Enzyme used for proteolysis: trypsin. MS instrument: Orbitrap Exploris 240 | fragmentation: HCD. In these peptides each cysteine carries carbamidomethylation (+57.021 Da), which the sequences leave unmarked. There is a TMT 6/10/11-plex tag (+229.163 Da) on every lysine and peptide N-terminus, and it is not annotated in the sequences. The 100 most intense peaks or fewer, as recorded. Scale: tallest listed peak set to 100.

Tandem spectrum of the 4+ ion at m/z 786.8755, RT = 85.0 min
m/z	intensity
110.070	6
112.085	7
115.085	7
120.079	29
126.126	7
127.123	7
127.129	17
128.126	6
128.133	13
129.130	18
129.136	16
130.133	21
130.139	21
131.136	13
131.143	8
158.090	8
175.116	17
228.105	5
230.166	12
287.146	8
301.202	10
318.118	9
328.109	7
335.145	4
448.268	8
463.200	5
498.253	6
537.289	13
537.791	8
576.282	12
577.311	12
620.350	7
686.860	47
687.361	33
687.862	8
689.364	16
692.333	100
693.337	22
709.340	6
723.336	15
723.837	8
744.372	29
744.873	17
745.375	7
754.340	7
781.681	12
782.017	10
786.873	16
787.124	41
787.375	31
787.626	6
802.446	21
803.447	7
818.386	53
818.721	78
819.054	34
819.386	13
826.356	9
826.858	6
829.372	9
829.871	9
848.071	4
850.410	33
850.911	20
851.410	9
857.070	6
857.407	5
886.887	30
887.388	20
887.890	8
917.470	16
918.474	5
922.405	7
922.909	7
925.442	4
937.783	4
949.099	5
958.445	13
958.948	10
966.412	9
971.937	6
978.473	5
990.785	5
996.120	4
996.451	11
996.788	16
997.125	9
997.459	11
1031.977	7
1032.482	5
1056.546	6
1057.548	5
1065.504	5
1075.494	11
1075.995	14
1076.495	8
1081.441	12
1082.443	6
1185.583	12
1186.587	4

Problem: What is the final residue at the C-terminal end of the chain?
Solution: Arginine [R].

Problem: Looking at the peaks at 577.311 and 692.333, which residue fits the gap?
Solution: Taking the difference yields 115.022, in agreement with aspartate (D), residue mass 115.027.

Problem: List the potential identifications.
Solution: AFEDFRSFSEPDDAVERDIILQCR
Chance of being right: 0.99

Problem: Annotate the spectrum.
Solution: Imm-R-NH3 (112.085), Imm-F (120.079), tag reporter (126.126), tag reporter (127.123), tag reporter (127.129), tag reporter (128.126), tag reporter (128.133), tag reporter (129.130), tag reporter (129.136), tag reporter (130.133), tag reporter (130.139), tag reporter (131.136), tag reporter (131.143), y1-NH3 (158.090), y1 (175.116), cleaved tag (230.166), b1 (301.202), y2-NH3 (318.118), internal-PDD (328.109), y2 (335.145), b2 (448.268), y3 (463.200), b6^2 (498.253), y8^2 (537.289), y8^2 13C (537.791), y4 (576.282), b3 (577.311), y11^2 (686.860), y11^2 13C (687.361), y11^2 13C2 (687.862), y5 (689.364), b4 (692.333), b4 13C (693.337), b10^2 (723.336), b10^2 13C (723.837), y12^2 (744.372), y12^2 13C (744.873), y12^2 13C2 (745.375), b18^3 (781.681), b18^3 13C (782.017), precursor^4 (786.873), precursor^4 13C (787.124), precursor^4 13C2 (787.375), precursor^4 13C3 (787.626), y6 (802.446), y6 13C (803.447), y20^3 (818.386), y20^3 13C (818.721), y20^3 13C2 (819.054), y20^3 13C3 (819.386), b12^2 (829.372), b12^2 13C (829.871), y14^2 (850.410), y14^2 13C (850.911), y14^2 13C2 (851.410), b20^3 (857.070), b20^3 13C (857.407), b13^2 (886.887), b13^2 13C (887.388), b13^2 13C2 (887.890), y7 (917.470), y7 13C (918.474), b14^2 (922.405), b14^2 13C (922.909), y16^2 (958.445), y16^2 13C (958.948), b15^2 (971.937), b6-NH3 (978.473), b23^3 (990.785), y17^2 (1031.977), y17^2 13C (1032.482), y8-NH3 (1056.546), y8-NH3 13C (1057.548), b7-NH3 (1065.504), y18^2 (1075.494), y18^2 13C (1075.995), y18^2 13C2 (1076.495), y9-NH3 (1185.583), y9-NH3 13C (1186.587)

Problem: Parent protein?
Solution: LIM domain only 7 (Lmo7, A0AAQ4VMW3), residues 480 to 503.